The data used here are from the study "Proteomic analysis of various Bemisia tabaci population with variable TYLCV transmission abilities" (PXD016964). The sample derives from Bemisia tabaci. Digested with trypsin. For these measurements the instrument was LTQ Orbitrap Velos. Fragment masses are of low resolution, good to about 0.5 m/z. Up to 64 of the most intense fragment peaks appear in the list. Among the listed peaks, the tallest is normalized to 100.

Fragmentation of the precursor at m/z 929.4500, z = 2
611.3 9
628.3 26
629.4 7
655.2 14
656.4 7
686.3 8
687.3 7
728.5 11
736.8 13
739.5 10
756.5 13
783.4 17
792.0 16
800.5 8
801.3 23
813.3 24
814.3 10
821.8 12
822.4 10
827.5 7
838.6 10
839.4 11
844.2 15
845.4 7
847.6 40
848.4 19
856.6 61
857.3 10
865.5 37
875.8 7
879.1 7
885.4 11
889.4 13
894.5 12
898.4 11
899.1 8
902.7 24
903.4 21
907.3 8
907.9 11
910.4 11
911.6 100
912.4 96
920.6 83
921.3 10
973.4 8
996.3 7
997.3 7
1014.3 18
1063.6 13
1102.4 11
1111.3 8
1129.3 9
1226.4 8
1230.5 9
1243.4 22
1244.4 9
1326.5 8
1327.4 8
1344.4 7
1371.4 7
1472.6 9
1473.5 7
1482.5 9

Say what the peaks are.
628.3  y5
885.4  y7 +EK
1014.3  y8 +E
1129.3  y9 +D
1243.4  y10 +N
1371.4  y11 +K
686.3  y11++
1472.6  y12 +T
736.8  y12++
821.8  y14++ +GI
844.2  b8
973.4  b9 +E
1102.4  b10 +E
1230.5  b11 +K
1344.4  b12 +N
856.6  b15++ +HTE
996.3  y8-H2O
997.3  y8-NH3
1111.3  y9-H2O
1226.4  y10-NH3
1326.5  b12-H2O
920.6  parent-H2O++
629.4  y5 isotope
845.4  b8 isotope
1244.4  y10 isotope
1327.4  b12-H2O isotope
1473.5  y12 isotope

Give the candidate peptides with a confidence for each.
- TNGITKNDEEKNHTEK	99%

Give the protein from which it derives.
Gelsolin-related protein (BEMITA_LOCUS9370, A0A7S5HGL8), residues 67 to 82.

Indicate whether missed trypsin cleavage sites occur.
Total missed: 2 (after K6 and K11).

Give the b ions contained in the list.
b8, b9, b10, b11, b12 and b15.